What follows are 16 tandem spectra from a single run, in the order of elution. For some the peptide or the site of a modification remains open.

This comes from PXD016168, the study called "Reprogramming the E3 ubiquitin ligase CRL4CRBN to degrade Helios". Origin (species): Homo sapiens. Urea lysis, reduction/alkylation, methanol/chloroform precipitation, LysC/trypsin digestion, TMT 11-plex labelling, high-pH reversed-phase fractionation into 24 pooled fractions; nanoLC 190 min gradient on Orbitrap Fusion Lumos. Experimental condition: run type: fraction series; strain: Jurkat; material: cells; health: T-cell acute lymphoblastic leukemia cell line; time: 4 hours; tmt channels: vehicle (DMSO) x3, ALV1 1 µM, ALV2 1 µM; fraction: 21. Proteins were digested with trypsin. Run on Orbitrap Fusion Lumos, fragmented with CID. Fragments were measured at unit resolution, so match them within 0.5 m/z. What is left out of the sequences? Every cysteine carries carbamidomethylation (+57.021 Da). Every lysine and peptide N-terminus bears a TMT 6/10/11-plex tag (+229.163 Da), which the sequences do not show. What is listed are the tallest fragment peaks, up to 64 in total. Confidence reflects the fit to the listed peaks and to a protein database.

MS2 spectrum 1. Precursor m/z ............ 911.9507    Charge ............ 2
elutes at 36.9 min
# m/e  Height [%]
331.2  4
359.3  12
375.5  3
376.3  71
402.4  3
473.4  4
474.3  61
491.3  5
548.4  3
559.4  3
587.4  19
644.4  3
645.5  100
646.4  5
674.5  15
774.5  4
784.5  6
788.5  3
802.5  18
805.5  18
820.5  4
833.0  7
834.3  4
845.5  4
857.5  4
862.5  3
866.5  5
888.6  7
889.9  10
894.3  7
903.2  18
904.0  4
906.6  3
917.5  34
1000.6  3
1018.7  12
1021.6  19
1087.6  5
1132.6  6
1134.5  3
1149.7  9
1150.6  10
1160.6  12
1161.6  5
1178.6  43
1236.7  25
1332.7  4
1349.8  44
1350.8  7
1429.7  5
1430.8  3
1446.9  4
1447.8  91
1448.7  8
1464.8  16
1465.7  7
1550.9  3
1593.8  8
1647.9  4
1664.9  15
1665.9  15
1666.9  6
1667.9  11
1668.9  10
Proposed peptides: {"EDLSQDTCPGDK": "high"}
Modifications: only the fixed ones
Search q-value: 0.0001
Source protein: Zinc finger protein 264 (ZNF264, O43296)
Residues: 77-88
Measured neutral mass: 1821.887 Da
Residues the ladder does not order: none
What each peak is: 331.2 a(1); 359.3 b(1); 376.3 y(1); 473.4 y(2)-H2O; 474.3 b(2); 491.3 y(2); 548.4 y(3); 559.4 a(3); 587.4 b(3); 645.5 y(4); 674.5 b(4); 774.5 a(5); 784.5 b(5)-H2O; 788.5 y(5)-NH3; 802.5 b(5); 805.5 y(5); 888.6 y(6)-H2O; 903.2 precursor-H2O²⁺; 906.6 y(6); 917.5 b(6); 1000.6 b(7)-H2O; 1018.7 b(7); 1021.6 y(7); 1132.6 y(8)-NH3; 1149.7 y(8); 1150.6 a(8); 1160.6 b(8)-H2O; 1178.6 b(8); 1236.7 y(9); 1349.8 y(10); 1350.8 y(10)+i; 1429.7 b(11)-H2O; 1446.9 y(11)-H2O; 1447.8 b(11); 1448.7 b(11)+i; 1464.8 y(11); 1465.7 y(11)+i

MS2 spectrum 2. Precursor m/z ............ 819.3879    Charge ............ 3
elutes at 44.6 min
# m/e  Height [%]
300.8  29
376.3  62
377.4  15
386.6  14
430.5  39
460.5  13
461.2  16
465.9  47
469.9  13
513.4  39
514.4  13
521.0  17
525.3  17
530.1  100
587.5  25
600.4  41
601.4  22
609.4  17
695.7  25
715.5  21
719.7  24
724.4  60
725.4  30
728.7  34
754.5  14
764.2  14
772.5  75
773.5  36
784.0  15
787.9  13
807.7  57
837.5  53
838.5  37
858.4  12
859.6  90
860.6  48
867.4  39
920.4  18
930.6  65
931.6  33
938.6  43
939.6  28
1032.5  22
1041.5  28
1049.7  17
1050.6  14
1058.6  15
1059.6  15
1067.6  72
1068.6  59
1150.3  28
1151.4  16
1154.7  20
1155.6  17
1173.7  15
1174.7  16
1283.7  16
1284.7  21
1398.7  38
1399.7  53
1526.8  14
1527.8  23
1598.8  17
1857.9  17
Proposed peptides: {"SYEDLTESEDGAASGDSHK": "high"}
Modifications: only the fixed ones
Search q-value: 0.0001
Source protein: Vacuolar fusion protein MON1 homolog A (MON1A, Q86VX9)
Residues: 153-171
Measured neutral mass: 2455.142 Da
Residues the ladder does not order: S1-E3
What each peak is: 300.8 y(3)²⁺; 376.3 y(1); 377.4 y(1)+i; 430.5 y(6)²⁺; 465.9 y(7)²⁺; 469.9 b(6)²⁺; 513.4 y(2); 514.4 y(2)+i; 521.0 y(9)-H2O²⁺; 530.1 y(9)²⁺; 587.5 y(10)²⁺; 600.4 y(3); 601.4 y(3)+i; 609.4 b(3); 695.7 y(12)²⁺; 715.5 y(4); 724.4 b(4); 725.4 b(4)+i; 728.7 b(11)²⁺; 754.5 y(5)-H2O; 764.2 b(12)²⁺; 772.5 y(5); 773.5 y(5)+i; 837.5 b(5); 838.5 b(5)+i; 859.6 y(6); 860.6 y(6)+i; 930.6 y(7); 931.6 y(7)+i; 938.6 b(6); 939.6 b(6)+i; 1058.6 y(9); 1067.6 b(7); 1068.6 b(7)+i; 1154.7 b(8); 1155.6 b(8)+i; 1173.7 y(10); 1283.7 b(9); 1284.7 y(11)-H2O; 1398.7 b(10); 1526.8 b(12)

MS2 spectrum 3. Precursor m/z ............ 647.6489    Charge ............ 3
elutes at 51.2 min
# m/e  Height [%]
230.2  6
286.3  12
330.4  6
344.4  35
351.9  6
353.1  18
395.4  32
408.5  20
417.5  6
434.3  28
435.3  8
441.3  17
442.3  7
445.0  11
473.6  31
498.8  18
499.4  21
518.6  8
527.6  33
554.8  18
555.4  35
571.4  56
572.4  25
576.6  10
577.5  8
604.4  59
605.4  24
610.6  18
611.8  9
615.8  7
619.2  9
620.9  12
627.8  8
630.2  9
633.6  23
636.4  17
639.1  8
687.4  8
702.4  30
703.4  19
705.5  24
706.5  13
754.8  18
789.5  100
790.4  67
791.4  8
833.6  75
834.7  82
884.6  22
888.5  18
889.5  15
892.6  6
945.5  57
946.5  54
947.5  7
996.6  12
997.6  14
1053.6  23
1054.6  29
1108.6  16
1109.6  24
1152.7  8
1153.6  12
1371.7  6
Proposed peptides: {"GPGYTQYGVSMHCVR": "high"}
Modifications: only the fixed ones
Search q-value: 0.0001
Source protein: DNA-directed RNA polymerase I subunit RPA2 (POLR1B, Q9H9Y6)
Residues: 202-216
Measured neutral mass: 1939.925 Da
Residues the ladder does not order: G1-G3, V14-R15
What each peak is: 286.3 y(4)²⁺; 351.9 y(5)²⁺; 395.4 y(6)²⁺; 434.3 y(3); 435.3 y(3)+i; 441.3 b(3); 442.3 b(3)+i; 445.0 y(7)²⁺; 473.6 y(8)²⁺; 498.8 b(7)²⁺; 527.6 b(8)²⁺; 554.8 y(9)²⁺; 571.4 y(4); 572.4 y(4)+i; 604.4 b(4); 605.4 b(4)+i; 619.2 y(10)²⁺; 687.4 b(5)-H2O; 702.4 y(5); 705.5 b(5); 706.5 b(5)+i; 754.8 b(12)²⁺; 789.5 y(6); 833.6 b(6); 834.7 b(13)²⁺; 888.5 y(7); 945.5 y(8); 996.6 b(7); 1053.6 b(8); 1108.6 y(9); 1152.7 b(9)

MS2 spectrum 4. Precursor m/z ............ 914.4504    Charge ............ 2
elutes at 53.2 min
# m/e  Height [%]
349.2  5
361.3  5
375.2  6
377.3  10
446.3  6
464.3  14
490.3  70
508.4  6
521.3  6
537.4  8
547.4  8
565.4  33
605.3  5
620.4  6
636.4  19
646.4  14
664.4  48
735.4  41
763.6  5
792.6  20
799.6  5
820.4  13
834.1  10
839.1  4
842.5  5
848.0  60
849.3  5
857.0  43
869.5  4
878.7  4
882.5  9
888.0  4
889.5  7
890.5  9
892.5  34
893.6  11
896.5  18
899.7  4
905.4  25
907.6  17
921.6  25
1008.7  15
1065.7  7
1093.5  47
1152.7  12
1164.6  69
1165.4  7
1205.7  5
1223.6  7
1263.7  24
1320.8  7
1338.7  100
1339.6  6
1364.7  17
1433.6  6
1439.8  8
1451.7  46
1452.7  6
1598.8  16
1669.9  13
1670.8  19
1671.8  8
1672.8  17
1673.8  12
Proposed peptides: {"FLEGNSMGMTNLER": "medium", "FLEGNMSGMTNLER": "very low"}
The order of two neighbouring residues is in doubt.
Measured neutral mass: 1826.886 Da
What each peak is, assuming the first: 349.2 a(1); 377.3 b(1); 490.3 b(2); 605.3 y(11)²⁺; 763.6 y(6); 820.4 y(7); 905.4 precursor-H2O²⁺; 1008.7 b(7); 1065.7 b(8); 1152.7 y(10); 1320.8 y(12)-H2O; 1338.7 y(12); 1339.6 y(12)+i; 1433.6 y(13)-H2O; 1451.7 y(13); 1452.7 y(13)+i

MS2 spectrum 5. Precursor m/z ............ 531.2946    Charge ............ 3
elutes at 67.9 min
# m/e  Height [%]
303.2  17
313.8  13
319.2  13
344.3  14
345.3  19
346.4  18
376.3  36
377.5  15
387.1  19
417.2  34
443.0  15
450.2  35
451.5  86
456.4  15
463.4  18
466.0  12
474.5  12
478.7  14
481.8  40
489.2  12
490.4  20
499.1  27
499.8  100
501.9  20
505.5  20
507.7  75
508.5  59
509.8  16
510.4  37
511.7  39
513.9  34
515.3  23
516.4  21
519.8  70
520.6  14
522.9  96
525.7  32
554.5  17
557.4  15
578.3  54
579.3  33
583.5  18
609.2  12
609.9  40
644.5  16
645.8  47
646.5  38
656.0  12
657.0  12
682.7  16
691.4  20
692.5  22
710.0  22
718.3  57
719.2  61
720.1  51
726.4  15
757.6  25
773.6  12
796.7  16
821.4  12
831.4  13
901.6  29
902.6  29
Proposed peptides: {"LLTSQELQM[Oxidation]QR": "fairly high"}
Modifications: oxidation on M9
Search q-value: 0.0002
Source protein: Probable helicase senataxin (SETX, Q7Z333)
Residues: 1342-1352
Measured neutral mass: 1590.862 Da
Residues the ladder does not order: L1-L2, Q10-R11
What each peak is: 303.2 y(2); 387.1 b(5)²⁺; 450.2 y(3); 451.5 b(6)²⁺; 456.4 b(2); 507.7 b(7)²⁺; 525.7 precursor-H2O³⁺; 557.4 b(3); 578.3 y(4); 644.5 b(4); 645.8 b(9)²⁺; 691.4 y(5); 901.6 b(6)

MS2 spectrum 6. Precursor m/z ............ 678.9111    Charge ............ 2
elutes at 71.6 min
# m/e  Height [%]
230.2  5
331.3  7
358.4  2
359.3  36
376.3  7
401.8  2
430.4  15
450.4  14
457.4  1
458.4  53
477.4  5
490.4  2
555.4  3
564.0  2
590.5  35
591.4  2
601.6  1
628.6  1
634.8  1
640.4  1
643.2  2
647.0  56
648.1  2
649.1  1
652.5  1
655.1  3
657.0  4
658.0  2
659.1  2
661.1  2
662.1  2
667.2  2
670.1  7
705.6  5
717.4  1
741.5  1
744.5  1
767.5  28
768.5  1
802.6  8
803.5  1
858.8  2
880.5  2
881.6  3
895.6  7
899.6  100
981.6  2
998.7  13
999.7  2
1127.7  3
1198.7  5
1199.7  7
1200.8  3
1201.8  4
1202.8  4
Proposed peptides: {"EVPPDLTK": "high"}
Modifications: only the fixed ones
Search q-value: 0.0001
Source protein: THO complex subunit 2 (THOC2, Q8NI27)
Residues: 1491-1498
Measured neutral mass: 1355.808 Da
Residues the ladder does not order: none
What each peak is: 331.3 a(1); 359.3 b(1); 376.3 y(1); 430.4 a(2); 450.4 y(6)²⁺; 458.4 b(2); 477.4 y(2); 555.4 b(3); 590.5 y(3); 591.4 y(3)+i; 652.5 b(4); 670.1 precursor-H2O²⁺; 705.6 y(4); 767.5 b(5); 768.5 b(5)+i; 802.6 y(5); 803.5 y(5)+i; 880.5 b(6); 881.6 y(6)-H2O; 899.6 y(6); 998.7 y(7); 999.7 y(7)+i

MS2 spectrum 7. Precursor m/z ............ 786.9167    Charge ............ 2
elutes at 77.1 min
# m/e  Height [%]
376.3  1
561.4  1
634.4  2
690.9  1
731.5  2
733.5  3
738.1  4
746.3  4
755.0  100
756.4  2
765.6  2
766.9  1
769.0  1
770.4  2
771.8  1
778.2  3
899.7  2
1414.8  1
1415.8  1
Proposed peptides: {"FGM[Oxidation]NFGGGPSK": "fairly high"}
Modifications: oxidation on M3
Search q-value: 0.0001
Source protein: GRIP and coiled-coil domain-containing protein 1 (GCC1, Q96CN9)
Residues: 4-14
Measured neutral mass: 1571.819 Da
Residues the ladder does not order: F1-G6, G7-S10
What each peak is: 376.3 y(1); 778.2 precursor-H2O²⁺; 899.7 b(6)

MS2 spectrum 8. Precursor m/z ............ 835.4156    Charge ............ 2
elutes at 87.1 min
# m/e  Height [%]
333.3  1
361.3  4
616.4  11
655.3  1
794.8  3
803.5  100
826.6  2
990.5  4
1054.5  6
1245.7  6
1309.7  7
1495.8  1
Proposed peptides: {"MPNGM[Oxidation]YDGSALIR": "fairly high"}
Modifications: oxidation on M5
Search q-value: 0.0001
Source protein: Chromodomain-helicase-DNA-binding protein 4 (CHD4, Q14839)
Residues: 1035-1047
Measured neutral mass: 1668.817 Da
Residues the ladder does not order: P2-D7, G8-I12
What each peak is: 333.3 a(1); 361.3 b(1); 616.4 y(6); 1054.5 b(7); 1309.7 y(12); 1495.8 b(12)

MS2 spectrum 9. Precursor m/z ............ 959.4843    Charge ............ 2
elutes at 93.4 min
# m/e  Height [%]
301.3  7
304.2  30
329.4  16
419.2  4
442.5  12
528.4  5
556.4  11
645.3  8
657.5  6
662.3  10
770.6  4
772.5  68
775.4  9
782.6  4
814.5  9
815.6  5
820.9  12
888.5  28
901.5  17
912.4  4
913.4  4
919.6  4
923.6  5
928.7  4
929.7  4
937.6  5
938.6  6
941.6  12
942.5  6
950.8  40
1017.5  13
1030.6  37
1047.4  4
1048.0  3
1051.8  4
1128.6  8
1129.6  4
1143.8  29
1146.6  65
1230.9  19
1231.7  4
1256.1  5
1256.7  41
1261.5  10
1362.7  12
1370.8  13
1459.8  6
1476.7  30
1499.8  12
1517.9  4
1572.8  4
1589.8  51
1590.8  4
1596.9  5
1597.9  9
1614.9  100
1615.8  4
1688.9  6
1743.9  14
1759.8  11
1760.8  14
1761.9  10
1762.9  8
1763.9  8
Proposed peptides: {"VLNTDEELINEDER": "high"}
Modifications: only the fixed ones
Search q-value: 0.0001
Source protein: Zinc finger CCCH domain-containing protein 6 (ZC3H6, P61129)
Residues: 363-376
Measured neutral mass: 1916.954 Da
Residues the ladder does not order: none
What each peak is: 301.3 a(1); 304.2 y(2); 329.4 b(1); 419.2 y(3); 442.5 b(2); 528.4 a(3); 556.4 b(3); 645.3 y(5)-NH3; 657.5 b(4); 662.3 y(5); 772.5 b(5); 775.4 y(6); 888.5 y(7); 901.5 b(6); 950.8 precursor-H2O²⁺; 1017.5 y(8); 1030.6 b(7); 1128.6 y(9)-H2O; 1143.8 b(8); 1146.6 y(9); 1256.7 b(9); 1261.5 y(10); 1362.7 y(11); 1370.8 b(10); 1459.8 y(12)-NH3; 1476.7 y(12); 1499.8 b(11); 1572.8 y(13)-NH3; 1589.8 y(13); 1590.8 y(13)+i; 1596.9 b(12)-H2O; 1597.9 b(12)-NH3; 1614.9 b(12); 1615.8 b(12)+i; 1743.9 b(13)

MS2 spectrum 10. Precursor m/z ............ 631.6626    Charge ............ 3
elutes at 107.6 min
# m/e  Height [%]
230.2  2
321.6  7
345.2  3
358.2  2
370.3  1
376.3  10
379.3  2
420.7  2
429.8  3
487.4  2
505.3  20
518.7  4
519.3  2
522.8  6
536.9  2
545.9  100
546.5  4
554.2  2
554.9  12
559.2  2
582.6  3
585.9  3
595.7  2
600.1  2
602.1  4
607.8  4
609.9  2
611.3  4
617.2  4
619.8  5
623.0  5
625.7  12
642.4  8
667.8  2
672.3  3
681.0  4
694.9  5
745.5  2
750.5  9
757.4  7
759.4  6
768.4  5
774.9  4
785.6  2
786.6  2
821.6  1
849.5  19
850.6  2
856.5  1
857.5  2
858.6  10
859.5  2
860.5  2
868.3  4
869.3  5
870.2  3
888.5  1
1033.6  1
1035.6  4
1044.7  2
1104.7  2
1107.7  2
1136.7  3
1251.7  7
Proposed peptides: {"QFMNVWTDHEK": "high"}
Modifications: only the fixed ones
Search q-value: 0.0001
Source protein: Nuclear receptor corepressor 1 (NCOR1, O75376)
Residues: 435-445
Measured neutral mass: 1891.966 Da
Residues the ladder does not order: F2-N4, H9-E10
What each peak is: 376.3 y(1); 379.3 y(4)²⁺; 429.8 y(5)²⁺; 505.3 y(2) or b(2); 522.8 y(6)²⁺; 625.7 precursor-H2O³⁺; 642.4 y(3); 750.5 b(4); 757.4 y(4); 768.4 y(10)²⁺; 849.5 b(5); 850.6 b(5)+i; 858.6 y(5); 859.5 y(5)+i; 1035.6 b(6); 1044.7 y(6); 1136.7 b(7); 1251.7 b(8)

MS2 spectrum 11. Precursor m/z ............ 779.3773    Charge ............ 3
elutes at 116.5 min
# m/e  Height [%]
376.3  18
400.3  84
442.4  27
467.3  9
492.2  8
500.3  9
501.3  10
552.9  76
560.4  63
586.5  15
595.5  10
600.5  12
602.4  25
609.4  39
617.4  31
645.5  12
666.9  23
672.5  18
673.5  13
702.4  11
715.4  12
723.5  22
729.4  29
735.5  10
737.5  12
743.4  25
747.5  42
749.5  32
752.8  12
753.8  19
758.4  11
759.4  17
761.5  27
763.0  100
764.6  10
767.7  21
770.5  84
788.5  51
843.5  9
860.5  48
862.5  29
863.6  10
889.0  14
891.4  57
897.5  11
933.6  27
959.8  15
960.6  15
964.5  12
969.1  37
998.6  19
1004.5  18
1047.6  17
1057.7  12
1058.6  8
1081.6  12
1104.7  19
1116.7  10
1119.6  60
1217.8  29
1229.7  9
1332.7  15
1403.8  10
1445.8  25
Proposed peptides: {"IVCPYANGIDINCGCPQR": "high"}
Modifications: only the fixed ones
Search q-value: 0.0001
Source protein: tRNA-dihydrouridine(20a/20b) synthase [NAD(P)+]-like (DUS4L, O95620)
Residues: 102-119
Measured neutral mass: 2335.110 Da
Residues the ladder does not order: I1-V2, P4-Y5, N12-C13, P16-Q17
What each peak is: 400.3 y(3); 442.4 b(2); 552.9 b(8)²⁺; 560.4 y(4) or y(9)²⁺; 600.5 b(9)-H2O²⁺; 602.4 b(3); 609.4 b(9)²⁺; 617.4 y(5); 645.5 y(11)²⁺; 666.9 b(10)²⁺; 702.4 y(12)²⁺; 723.5 b(11)²⁺; 860.5 b(13)²⁺; 862.5 b(5); 863.6 b(5)+i; 889.0 b(14)²⁺; 891.4 y(7); 933.6 b(6); 969.1 b(15)²⁺; 1004.5 y(8); 1047.6 b(7); 1081.6 b(17)²⁺; 1104.7 b(8); 1119.6 y(9); 1217.8 b(9); 1332.7 b(10); 1403.8 y(12); 1445.8 b(11)

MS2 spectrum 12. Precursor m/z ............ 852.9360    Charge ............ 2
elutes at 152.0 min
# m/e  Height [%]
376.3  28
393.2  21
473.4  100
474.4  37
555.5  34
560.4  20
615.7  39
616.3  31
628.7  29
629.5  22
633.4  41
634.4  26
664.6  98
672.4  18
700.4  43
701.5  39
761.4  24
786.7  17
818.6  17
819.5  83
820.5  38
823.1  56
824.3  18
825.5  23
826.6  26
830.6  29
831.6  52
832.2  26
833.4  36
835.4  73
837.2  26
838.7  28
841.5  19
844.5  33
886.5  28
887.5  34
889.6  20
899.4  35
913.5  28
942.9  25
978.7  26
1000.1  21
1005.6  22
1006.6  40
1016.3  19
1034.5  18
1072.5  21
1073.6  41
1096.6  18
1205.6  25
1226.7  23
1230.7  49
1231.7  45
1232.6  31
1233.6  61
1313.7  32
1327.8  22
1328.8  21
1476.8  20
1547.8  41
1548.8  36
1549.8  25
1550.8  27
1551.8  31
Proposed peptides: {"YSGYWWCPK": "high"}
Modifications: only the fixed ones
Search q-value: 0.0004
Source protein: Dipeptidyl peptidase 8 (DPP8, Q6V1X1)
Residues: 280-288
Measured neutral mass: 1703.857 Da
Residues the ladder does not order: S2-Y4
What each peak is: 376.3 y(1); 393.2 b(1); 473.4 y(2); 474.4 y(2)+i; 633.4 y(3); 672.4 a(4); 700.4 b(4); 819.5 y(4); 820.5 y(4)+i; 886.5 b(5); 1005.6 y(5); 1072.5 b(6)

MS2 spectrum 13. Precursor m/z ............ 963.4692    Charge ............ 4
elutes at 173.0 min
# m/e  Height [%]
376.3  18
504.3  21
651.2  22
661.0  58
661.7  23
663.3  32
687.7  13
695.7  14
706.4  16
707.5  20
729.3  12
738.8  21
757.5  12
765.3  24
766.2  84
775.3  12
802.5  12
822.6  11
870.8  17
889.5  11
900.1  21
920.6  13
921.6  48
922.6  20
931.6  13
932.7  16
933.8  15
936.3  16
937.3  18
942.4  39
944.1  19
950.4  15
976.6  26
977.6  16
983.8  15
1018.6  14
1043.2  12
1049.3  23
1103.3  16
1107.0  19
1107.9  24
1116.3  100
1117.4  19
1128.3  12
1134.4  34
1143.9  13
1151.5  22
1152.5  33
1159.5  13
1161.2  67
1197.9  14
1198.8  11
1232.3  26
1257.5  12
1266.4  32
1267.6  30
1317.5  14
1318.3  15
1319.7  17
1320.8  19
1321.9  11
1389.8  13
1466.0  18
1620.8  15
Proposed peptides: {"CNPSNSSPSSAACAPSCAGDLPLPSNTPTFSIK": "fairly high"}
Modifications: only the fixed ones
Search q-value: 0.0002
Source protein: Denticleless protein homolog (DTL, Q9NZJ0)
Residues: 438-470
Measured neutral mass: 3849.848 Da
Residues the ladder does not order: C1-N2, P3-N5, P8-C13, P15-C17, G19-D20, P22-L23, P24-T27, P28-I32
What each peak is: 376.3 y(1); 504.3 b(2); 661.0 y(10)²⁺; 706.4 y(4)-NH3; 766.2 y(12)²⁺; 802.5 b(5); 822.6 y(13)²⁺; 889.5 b(6); 921.6 y(6); 922.6 y(6)+i; 944.1 y(16)²⁺; 976.6 b(7); 977.6 b(7)+i; 1018.6 b(18)²⁺; 1116.3 y(19)²⁺; 1151.5 y(20)²⁺; 1161.2 b(21)²⁺; 1266.4 b(23)²⁺; 1320.8 y(10); 1321.9 y(10)+i; 1389.8 y(25)²⁺ or b(12); 1466.0 b(27)²⁺; 1620.8 b(14)

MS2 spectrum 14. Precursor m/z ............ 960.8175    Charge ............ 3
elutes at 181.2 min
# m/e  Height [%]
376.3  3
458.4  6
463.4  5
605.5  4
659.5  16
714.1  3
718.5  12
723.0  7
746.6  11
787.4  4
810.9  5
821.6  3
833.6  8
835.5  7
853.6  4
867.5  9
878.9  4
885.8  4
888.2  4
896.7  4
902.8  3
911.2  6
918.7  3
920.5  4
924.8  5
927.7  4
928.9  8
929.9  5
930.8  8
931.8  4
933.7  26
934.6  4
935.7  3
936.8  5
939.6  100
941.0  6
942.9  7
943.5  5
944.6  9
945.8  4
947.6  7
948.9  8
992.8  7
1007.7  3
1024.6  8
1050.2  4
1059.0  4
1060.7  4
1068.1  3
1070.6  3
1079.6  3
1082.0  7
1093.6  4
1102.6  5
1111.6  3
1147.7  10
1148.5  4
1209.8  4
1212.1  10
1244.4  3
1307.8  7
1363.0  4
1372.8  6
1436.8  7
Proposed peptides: {"LDFLPEMM[Oxidation]VDHCSLNSSPVSK": "low", "LDFLPEM[Oxidation]MVDHCSLNSSPVSK": "low"}
Same sequence; the site is what is uncertain.
Source protein: Isoform 4 of CUGBP Elav-like family member 1 (CELF1, Q92879-4)
Residues: 6-26
Measured neutral mass: 2879.431 Da
What each peak is, assuming the first: 376.3 y(1); 458.4 b(2); 463.4 y(2); 605.5 b(3); 659.5 y(4); 718.5 b(4); 723.0 y(11)²⁺; 746.6 y(5); 787.4 b(11)²⁺; 833.6 y(6); 867.5 b(12)²⁺; 944.6 b(6); 945.8 b(6)+i; 947.6 y(7); 1024.6 b(15)²⁺ or y(16)-H2O²⁺; 1060.7 y(8); 1068.1 b(16)²⁺; 1082.0 y(17)²⁺; 1111.6 b(17)²⁺; 1147.7 y(9); 1209.8 b(19)²⁺; 1212.1 y(19)²⁺; 1307.8 y(10); 1436.8 b(10)

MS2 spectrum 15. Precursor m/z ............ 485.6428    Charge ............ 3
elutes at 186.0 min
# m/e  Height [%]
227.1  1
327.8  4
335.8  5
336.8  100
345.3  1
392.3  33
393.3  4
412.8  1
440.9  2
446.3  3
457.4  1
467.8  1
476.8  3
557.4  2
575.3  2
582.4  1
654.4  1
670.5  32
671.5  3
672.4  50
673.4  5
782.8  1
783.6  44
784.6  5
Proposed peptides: {"LTLLIPETAVR": "high"}
Modifications: only the fixed ones
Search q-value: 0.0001
Source protein: Ubiquitin carboxyl-terminal hydrolase 34 (USP34, Q70CQ2)
Residues: 1660-1670
Measured neutral mass: 1453.907 Da
Residues the ladder does not order: L1-L4, A9-R11
What each peak is: 327.8 y(6)-H2O²⁺; 335.8 b(4)²⁺; 336.8 y(6)²⁺; 345.3 y(3); 392.3 b(5)²⁺; 446.3 y(4); 575.3 y(5); 670.5 b(4); 671.5 b(4)+i; 672.4 y(6); 673.4 y(6)+i; 783.6 b(5); 784.6 b(5)+i

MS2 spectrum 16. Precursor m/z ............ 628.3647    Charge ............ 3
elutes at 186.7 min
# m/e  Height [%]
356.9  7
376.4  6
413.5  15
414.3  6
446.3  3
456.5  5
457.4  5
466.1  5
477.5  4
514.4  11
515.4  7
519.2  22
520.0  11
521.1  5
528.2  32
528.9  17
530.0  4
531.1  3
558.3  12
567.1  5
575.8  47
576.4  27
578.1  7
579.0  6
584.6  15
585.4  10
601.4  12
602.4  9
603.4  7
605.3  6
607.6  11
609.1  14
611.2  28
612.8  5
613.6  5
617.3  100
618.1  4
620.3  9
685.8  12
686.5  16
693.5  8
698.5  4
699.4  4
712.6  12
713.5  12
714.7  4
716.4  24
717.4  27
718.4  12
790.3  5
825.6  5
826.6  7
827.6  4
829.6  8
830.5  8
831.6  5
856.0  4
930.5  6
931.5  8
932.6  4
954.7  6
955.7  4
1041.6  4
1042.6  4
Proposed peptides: {"LLQQLQTLDSPELR": "fairly high"}
Modifications: only the fixed ones
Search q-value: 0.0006
Source protein: Tuberin (TSC2, P49815)
Residues: 368-381
Measured neutral mass: 1882.072 Da
Residues the ladder does not order: L1-L2, P11-R14
What each peak is: 413.5 b(5)²⁺; 456.5 b(2); 514.4 y(4); 528.2 b(7)²⁺; 575.8 b(8)-H2O²⁺; 584.6 b(3) or b(8)²⁺; 601.4 y(5); 685.8 b(10)²⁺; 698.5 y(6)-H2O; 699.4 y(6)-NH3; 712.6 b(4); 716.4 y(6); 825.6 b(5); 829.6 y(7); 930.5 y(8); 1041.6 y(9)-NH3